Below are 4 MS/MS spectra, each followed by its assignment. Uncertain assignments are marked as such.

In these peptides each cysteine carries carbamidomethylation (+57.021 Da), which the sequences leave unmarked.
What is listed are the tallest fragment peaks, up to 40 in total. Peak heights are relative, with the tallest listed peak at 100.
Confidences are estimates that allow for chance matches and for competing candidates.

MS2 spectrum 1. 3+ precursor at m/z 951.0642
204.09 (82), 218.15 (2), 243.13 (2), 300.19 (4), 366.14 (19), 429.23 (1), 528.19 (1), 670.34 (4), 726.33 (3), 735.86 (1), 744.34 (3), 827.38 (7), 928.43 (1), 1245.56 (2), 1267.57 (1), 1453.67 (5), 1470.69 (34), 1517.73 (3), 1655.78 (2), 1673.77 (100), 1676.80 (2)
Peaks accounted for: 218.15 [y2], 726.33 [y6], 827.38 [y7], 928.43 [y8], 300.19 [b3], 429.23 [b4], 1267.57 [y11-NH3], 204.09 [HexNAc oxonium], 366.14 [HexHexNAc oxonium], 528.19 [Hex2HexNAc oxonium], 735.86 [Y0^2], 1470.69 [Y0], 1673.77 [Y1], 243.13 [internal LE]
Best candidate: SVLEN[+1378.4757]TTSYEEAK with an M+2 precursor (probable, 90%)
PTMs: an N-glycan of composition HexNAc2Hex6 on N5
Share of listed intensity explained: 93%
Backbone bonds with an ion: 6 of 12
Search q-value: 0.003
Protein: Acid ceramidase (Asah1, Q9WV54)
Position in protein: 254-266
Observed mass: 2850.171 Da (M+2 peak)

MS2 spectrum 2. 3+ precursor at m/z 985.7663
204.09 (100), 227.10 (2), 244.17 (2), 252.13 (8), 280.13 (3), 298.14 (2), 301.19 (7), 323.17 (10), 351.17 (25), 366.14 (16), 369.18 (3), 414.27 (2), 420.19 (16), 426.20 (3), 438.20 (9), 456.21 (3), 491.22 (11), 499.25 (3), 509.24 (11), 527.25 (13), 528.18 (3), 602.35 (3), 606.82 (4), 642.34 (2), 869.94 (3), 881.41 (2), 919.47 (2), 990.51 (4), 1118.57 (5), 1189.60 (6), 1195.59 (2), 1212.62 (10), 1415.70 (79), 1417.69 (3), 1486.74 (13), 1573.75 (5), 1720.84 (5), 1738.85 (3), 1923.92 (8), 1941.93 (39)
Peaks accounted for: 244.17 [y2], 301.19 [y3], 414.27 [y4], 602.35 [y6], 1212.62 [y12], 606.82 [y12^2], 642.34 [y13^2], 227.10 [b2], 298.14 [b3], 369.18 [b4], 456.21 [b5], 527.25 [b6], 1195.59 [y12-NH3], 280.13 [b3-H2O], 351.17 [b4-H2O], 438.20 [b5-H2O], 509.24 [b6-H2O], 499.25 [a6], 204.09 [HexNAc oxonium], 366.14 [HexHexNAc oxonium], 869.94 [Y0^2], 1738.85 [Y0], 1941.93 [Y1], 426.20 [internal PEAQ]
Best candidate: EPAASAPEAQAN[+1216.4229]STLGPK (probable, 90%)
PTMs: an N-glycan of composition HexNAc2Hex5 on N12
Share of listed intensity explained: 60%
Backbone bonds with an ion: 9 of 17
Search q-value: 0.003
Protein: Protein disulfide-isomerase A2 (Pdia2, D3Z6P0)
Position in protein: 507-524
Observed mass: 2954.277 Da

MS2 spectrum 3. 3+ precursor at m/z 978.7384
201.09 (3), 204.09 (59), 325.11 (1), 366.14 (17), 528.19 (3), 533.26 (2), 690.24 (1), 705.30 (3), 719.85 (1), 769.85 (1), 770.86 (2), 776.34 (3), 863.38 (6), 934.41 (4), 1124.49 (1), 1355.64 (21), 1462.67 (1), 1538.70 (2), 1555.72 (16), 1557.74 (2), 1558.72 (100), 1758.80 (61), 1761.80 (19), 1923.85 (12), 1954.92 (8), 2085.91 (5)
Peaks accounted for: 533.26 [y4], 705.30 [y6], 776.34 [y7], 863.38 [y8], 934.41 [y9], 1355.64 [y13], 201.09 [b2], 204.09 [HexNAc oxonium], 366.14 [HexHexNAc oxonium], 528.19 [Hex2HexNAc oxonium], 1555.72 [Y0], 1758.80 [Y1]
Best candidate: AEPPLN[+1378.4757]ASAGDQEEK (probable, 90%)
PTMs: an N-glycan of composition HexNAc2Hex6 on N6
Share of listed intensity explained: 56%
Backbone bonds with an ion: 6 of 14
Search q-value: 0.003
Protein: Hypoxia up-regulated protein 1 (Hyou1, Q9JKR6)
Position in protein: 926-940
Observed mass: 2933.193 Da

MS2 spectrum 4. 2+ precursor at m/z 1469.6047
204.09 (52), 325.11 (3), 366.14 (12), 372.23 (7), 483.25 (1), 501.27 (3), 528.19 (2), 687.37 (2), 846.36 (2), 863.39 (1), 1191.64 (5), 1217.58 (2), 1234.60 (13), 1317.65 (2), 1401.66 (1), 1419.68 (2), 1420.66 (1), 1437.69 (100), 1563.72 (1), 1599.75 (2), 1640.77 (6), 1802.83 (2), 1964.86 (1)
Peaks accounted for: nothing assigned
Best candidate: no reliable match
Observed mass: 2937.195 Da

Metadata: Sample source (organism): Mus musculus. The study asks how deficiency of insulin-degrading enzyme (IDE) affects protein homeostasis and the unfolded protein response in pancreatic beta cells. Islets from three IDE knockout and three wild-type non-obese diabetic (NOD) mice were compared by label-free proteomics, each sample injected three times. The digestion used trypsin. The peptides were measured on timsTOF. These are deconvoluted peaks, so an ion of higher charge, the precursor included, can appear at its 1+ m/z.